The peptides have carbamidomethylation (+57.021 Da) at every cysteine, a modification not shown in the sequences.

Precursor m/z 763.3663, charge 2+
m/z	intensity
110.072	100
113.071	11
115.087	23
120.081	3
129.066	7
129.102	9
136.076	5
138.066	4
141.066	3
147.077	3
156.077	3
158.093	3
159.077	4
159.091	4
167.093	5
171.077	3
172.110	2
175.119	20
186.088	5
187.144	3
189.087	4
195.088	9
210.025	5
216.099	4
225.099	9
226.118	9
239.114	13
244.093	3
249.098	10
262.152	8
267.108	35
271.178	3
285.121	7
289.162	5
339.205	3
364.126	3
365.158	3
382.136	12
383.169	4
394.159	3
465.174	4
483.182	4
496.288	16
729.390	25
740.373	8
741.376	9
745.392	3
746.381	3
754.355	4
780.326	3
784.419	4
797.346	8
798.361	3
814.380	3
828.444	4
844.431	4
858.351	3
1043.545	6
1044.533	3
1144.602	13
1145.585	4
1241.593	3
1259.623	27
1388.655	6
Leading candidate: HEN(deam)TSQVPLQESR
Probability correct: 99%
Mods: deamidation on N3 | Chemical formula: C62H100N20O25 | Monoisotopic mass: 1524.7168 Da | Error: +0.8 ppm | Matched intensity: 59% | Bonds covered: 7 of 12 | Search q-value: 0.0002 | Protein: Filaggrin (FLG, P20930) | Species: Homo sapiens | Neutral mass: 1524.718 Da
What each peak is:
* 175.119 = y1
* 262.152 = y2
* 729.390 = y6
* 1043.545 = y9
* 1144.602 = y10
* 1259.623 = y11
* 1388.655 = y12
* 267.108 = b2
* 382.136 = b3
* 483.182 = b4
* 797.346 = b7
* 158.093 = y1-NH3
* 1241.593 = y11-H2O
* 249.098 = b2-H2O
* 364.126 = b3-H2O
* 465.174 = b4-H2O
* 780.326 = b7-NH3
* 239.114 = a2
* 754.355 = p-H2O 2+
* 171.077 = int TS-H2O
* 189.087 = int TS
* 216.099 = int SQ
* 339.205 = int PLQ
* 110.072 = H immonium

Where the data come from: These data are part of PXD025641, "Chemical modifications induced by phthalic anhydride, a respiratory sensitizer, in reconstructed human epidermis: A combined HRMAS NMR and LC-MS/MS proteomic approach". The biological source of the sample is Homo sapiens. Recorded for this sample: material: reconstructed human epidermis; treatment: phthalic anhydride (13C). Cleavage enzyme: trypsin. Run on Q Exactive HF.